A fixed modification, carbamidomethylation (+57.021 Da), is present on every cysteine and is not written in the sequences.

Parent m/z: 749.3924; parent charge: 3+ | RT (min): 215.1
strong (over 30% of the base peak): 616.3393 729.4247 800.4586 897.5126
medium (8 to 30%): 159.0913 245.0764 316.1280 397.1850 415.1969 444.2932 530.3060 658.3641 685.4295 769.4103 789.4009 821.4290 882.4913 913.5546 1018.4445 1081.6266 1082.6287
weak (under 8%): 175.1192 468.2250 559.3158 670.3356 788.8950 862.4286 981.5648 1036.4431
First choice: VDEQYQTTAPSILAIGDVIGR (90%)
Modifications: none
Calculated monoisotopic mass: 2245.1590 Da
Precursor error: -1.6 ppm
Share of listed intensity explained: 42%
Bond coverage: 8 of 20
Source protein: Glutathione reductase (gor, Q88GA5)
Position in protein: 286-306
Residues whose order the peaks leave open: V1-A9, P10-I12, V18-G20
Explained peaks: y1+ = 175.1192, y4+ = 444.2932, y5+ = 559.3158, y6+ = 616.3393, y7+ = 729.4247, y8+ = 800.4586, y9+ = 913.5546, b9+ = 1036.4431, b9-H2O+ = 1018.4445, int(DE) = 245.0764

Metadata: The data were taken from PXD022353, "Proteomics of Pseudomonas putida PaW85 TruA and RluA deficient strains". The sample derives from Pseudomonas putida KT2440. Recorded for this sample: strain: PaW85 (KT2440 isogenic); material: whole cells; genotype: truA deletion; medium: M9 glucose + casamino acids; time: mid-log phase. Proteolysis: trypsin. Acquisition was done on LTQ Orbitrap XL.